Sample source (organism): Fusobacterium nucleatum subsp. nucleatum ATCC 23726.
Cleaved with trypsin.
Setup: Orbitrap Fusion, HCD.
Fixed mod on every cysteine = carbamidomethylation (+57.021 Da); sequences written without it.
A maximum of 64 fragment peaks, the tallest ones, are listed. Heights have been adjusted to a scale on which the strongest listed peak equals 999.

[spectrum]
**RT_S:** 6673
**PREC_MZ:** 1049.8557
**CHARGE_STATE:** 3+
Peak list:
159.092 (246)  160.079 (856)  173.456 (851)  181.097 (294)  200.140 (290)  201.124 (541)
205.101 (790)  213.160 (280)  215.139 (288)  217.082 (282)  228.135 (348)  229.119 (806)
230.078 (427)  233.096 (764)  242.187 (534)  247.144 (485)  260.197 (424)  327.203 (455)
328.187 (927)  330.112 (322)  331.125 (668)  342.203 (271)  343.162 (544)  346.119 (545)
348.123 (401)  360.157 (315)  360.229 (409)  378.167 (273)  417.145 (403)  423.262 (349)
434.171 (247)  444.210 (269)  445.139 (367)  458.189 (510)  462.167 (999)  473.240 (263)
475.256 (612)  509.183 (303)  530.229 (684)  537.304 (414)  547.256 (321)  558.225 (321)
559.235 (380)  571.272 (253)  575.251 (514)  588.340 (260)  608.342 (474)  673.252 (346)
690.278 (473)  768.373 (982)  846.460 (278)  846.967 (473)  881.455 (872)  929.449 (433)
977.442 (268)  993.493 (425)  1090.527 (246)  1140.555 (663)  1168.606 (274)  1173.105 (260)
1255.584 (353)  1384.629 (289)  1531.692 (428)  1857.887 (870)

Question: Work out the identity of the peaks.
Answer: 260.197 [y2] | 423.262 [y3] | 537.304 [y4] | 608.342 [y5] | 768.373 [y6] | 881.455 [y7] | 1140.555 [y9] | 1255.584 [y10] | 1384.629 [y11] | 1531.692 [y12] | 1857.887 [y15] | 929.449 [y15 2+] | 993.493 [y16 2+] | 1173.105 [y19 2+] | 233.096 [b2] | 348.123 [b3] | 462.167 [b4] | 575.251 [b5] | 690.278 [b6] | 242.187 [y2-H2O] | 330.112 [b3-H2O] | 445.139 [b4-NH3] | 558.225 [b5-NH3] | 673.252 [b6-NH3] | 205.101 [a2] | 434.171 [a4] | 547.256 [a5] | 200.140 [internal NI-CO] | 201.124 [internal ID-CO] | 213.160 [internal IV] | 217.082 [internal TD] | 228.135 [internal NI] | 229.119 [internal ID] | 230.078 [internal DN] | 247.144 [internal VF] | 327.203 [internal KPT] | 328.187 [internal DIV] | 331.125 [internal TDN] | 342.203 [internal IDI] | 343.162 [internal DNI] | 346.119 [internal CAN] | 360.229 [internal IVF] | 444.210 [internal TDNI] | 458.189 [internal DNID] | 475.256 [internal DIVF] | 509.183 [internal CANY]

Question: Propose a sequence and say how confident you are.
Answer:
1. MTDNIDIVFLKPTKFEDCVICANYIK (prob. 0.99)